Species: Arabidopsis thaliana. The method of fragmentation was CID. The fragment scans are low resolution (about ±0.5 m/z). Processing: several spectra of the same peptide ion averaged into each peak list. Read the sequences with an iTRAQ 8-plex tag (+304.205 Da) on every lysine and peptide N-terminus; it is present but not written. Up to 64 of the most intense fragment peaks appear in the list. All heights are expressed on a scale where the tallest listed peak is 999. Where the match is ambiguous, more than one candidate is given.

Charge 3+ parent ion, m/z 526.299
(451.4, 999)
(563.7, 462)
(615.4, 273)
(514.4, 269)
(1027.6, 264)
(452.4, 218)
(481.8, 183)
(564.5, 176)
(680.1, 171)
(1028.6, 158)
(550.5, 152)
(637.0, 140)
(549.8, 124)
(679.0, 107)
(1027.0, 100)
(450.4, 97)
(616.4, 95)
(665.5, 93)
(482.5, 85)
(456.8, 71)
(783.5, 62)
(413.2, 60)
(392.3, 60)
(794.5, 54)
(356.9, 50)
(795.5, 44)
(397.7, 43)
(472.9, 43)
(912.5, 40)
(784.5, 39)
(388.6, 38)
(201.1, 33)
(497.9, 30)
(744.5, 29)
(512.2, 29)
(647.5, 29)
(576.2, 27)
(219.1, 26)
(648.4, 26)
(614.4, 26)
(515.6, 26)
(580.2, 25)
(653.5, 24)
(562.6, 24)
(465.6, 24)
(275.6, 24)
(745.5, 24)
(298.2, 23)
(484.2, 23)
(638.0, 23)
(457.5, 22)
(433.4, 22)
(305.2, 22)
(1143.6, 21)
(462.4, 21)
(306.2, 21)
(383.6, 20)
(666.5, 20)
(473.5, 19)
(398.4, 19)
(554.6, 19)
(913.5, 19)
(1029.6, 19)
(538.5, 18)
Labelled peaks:
451.4,y_1 +K
550.5,y_2 +V
665.5,y_3 +D
794.5,y_4 +E
397.7,y_4++
481.8,y_6++ +PA
615.4,b_2 +FY
783.5,b_4 +PA
392.3,b_4++
912.5,b_5 +E
456.8,b_5++
1027.6,b_6 +D
514.4,b_6++
647.5,y_3-H2O
563.7,b_7++ or y_7++
616.4,b_2 iso1
666.5,y_3 iso1
784.5,b_4 iso1
913.5,b_5 iso1
1028.6,b_6 iso1
Putative IDs:
1. FYPAEDVK (confidence 99%)
Formula: C60[13C]14H113N15[15N]2O20 | Calculated monoisotopic mass: 1575.8758 Da | Bond coverage: 5 of 7